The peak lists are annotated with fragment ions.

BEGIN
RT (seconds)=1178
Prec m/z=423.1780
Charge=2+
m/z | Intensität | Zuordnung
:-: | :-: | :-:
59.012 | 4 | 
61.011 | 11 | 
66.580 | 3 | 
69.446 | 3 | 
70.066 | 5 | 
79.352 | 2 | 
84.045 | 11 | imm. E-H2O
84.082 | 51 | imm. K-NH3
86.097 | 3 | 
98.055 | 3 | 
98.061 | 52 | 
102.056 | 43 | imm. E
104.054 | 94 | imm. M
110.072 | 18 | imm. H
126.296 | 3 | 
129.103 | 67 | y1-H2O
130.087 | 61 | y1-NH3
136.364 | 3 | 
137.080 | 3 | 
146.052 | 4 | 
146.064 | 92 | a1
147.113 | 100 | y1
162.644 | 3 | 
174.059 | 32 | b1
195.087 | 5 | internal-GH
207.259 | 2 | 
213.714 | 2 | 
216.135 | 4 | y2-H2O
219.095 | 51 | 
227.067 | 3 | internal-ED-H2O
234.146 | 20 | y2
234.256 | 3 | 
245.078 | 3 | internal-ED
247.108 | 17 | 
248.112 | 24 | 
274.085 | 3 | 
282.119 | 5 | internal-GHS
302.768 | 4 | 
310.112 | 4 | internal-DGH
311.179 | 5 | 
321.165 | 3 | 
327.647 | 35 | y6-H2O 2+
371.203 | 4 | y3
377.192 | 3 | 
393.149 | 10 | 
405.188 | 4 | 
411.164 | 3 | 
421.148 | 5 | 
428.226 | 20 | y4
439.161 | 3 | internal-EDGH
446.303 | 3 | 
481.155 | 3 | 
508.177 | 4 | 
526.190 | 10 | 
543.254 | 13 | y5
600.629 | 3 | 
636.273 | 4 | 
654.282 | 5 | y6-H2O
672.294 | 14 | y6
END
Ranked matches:
* (+42.01)-MEDGHSK, 0.99
Molecular formula: C33H52N10O14S
Calculated mass: 844.3385 Da
Explained intensity: 72%
Cleavages seen: 6 of 6
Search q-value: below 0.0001
Precursor neutral mass: 844.341 Da

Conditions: organism=Drosophila melanogaster. Recorded for this sample: material: flight muscle. Protease used: trypsin. Acquired on Q Exactive HF with HCD.